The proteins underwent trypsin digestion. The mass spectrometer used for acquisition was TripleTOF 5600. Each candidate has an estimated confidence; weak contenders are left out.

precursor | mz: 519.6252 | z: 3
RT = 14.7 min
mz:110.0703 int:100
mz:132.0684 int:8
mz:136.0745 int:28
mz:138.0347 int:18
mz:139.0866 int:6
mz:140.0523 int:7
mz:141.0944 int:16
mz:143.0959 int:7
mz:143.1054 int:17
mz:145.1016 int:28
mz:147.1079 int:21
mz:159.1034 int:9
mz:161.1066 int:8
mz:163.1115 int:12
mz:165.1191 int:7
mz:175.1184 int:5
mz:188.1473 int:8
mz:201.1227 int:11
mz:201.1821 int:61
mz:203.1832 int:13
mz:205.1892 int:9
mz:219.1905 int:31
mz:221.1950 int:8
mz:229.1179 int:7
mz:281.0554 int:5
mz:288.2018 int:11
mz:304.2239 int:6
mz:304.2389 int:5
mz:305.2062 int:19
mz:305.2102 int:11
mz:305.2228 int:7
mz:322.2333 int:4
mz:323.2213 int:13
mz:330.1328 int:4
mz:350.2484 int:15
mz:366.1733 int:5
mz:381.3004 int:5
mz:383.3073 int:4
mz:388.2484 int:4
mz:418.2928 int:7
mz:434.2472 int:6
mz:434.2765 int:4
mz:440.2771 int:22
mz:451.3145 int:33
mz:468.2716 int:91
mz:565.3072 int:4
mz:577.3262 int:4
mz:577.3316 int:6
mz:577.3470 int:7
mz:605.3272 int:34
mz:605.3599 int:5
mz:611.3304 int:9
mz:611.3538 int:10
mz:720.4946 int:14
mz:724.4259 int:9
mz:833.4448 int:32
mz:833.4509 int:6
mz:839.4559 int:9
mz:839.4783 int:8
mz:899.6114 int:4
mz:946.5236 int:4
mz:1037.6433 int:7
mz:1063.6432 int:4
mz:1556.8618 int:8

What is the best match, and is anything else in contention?
(+304.21)-YHLDLC(+57.02)K(+304.21)
Certainty: 0.99
Runners-up: none

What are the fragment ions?
110.07 [imm H], 136.07 [imm Y], 201.12 [int. LD-CO], 229.12 [int. LD], 305.21 [tag ion], 366.17 [int. HLD], 440.28 [a1], 451.31 [y1], 468.27 [b1], 577.33 [a2], 605.33 [b2], 611.35 [y2], 724.43 [y3], 833.44 [b4], 839.46 [y4], 946.52 [b5], 1556.86 [precursor]

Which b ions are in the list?
b1, b2, b4 and b5.

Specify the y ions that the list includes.
y1, y2, y3 and y4.

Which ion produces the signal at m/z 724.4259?
m/z 724.4259 represents y3, namely the last 3 residues (LCK), charge 1+.

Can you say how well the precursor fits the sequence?
The m/z should be 519.6287 in theory, so the error is -6.7 ppm.